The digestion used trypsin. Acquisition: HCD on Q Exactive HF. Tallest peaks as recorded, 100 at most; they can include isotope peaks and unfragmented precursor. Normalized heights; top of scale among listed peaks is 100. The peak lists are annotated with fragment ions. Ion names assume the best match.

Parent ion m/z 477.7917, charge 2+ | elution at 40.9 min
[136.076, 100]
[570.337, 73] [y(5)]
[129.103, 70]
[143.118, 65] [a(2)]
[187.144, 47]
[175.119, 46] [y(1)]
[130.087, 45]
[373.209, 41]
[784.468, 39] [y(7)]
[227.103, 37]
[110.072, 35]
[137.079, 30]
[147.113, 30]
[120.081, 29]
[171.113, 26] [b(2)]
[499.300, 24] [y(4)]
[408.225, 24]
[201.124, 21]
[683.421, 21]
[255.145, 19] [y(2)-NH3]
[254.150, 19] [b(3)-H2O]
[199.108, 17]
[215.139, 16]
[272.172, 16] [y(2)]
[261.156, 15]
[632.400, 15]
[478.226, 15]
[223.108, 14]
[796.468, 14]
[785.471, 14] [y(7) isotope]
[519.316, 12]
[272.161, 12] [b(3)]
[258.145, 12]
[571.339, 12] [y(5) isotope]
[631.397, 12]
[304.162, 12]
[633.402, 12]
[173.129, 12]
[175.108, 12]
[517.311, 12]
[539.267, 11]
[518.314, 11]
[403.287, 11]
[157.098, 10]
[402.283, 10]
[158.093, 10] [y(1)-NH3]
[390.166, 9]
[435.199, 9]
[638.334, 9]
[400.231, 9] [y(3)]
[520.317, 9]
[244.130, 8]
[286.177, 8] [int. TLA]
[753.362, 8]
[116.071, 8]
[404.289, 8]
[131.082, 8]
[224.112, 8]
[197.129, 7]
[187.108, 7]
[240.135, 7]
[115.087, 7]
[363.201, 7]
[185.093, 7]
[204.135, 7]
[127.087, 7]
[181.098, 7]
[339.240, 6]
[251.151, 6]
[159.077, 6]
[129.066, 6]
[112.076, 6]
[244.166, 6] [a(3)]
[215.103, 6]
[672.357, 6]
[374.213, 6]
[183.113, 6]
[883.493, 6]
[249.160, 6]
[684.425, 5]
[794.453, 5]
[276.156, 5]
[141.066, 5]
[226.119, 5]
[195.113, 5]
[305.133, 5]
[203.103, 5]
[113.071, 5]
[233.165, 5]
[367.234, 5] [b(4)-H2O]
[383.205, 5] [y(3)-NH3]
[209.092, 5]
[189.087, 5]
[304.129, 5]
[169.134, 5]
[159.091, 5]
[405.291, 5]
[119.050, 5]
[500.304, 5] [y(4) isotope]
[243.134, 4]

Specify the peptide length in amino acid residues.
The peptide has 9 residues.

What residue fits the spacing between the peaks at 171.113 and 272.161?
gap=101.048; residue=threonine (T); residue mass=101.048

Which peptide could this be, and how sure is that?
AVTLAVQPR (99%)

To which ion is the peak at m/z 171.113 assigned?
The m/z 171.113 peak is b(2), meaning the first 2 residues (AV), charge 1+.

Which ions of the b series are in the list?
b2 and b3.